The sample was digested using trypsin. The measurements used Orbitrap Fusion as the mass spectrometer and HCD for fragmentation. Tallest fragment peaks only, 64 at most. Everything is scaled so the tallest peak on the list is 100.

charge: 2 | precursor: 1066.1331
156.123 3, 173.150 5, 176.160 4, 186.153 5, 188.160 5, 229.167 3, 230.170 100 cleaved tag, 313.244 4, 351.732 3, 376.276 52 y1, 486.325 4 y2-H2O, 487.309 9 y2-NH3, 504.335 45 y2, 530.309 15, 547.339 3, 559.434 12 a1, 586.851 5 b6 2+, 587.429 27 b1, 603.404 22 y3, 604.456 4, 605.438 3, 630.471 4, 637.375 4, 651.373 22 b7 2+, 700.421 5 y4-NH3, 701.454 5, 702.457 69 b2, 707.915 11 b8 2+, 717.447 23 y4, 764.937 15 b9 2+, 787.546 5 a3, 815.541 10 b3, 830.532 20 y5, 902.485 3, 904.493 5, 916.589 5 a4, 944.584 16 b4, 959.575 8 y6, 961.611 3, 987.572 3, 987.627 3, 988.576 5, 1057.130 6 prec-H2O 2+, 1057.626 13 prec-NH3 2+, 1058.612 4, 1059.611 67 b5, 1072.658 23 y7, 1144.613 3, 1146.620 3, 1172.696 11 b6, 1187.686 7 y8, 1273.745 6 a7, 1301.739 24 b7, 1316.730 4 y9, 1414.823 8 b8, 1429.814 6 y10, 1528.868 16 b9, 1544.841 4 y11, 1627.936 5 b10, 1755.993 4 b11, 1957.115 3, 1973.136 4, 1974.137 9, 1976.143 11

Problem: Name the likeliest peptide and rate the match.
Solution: (tmt)-K(tmt)DIEDLELNVQK(tmt)
Confidence: 0.99

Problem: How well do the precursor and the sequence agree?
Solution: With a calculated m/z of 1066.1325, the error comes to +0.6 ppm.

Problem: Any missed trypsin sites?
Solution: The enzyme failed to cut after K1, giving a count of 1.

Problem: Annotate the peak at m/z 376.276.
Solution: m/z 376.276 represents y1, namely the last residue (K), charge 1+.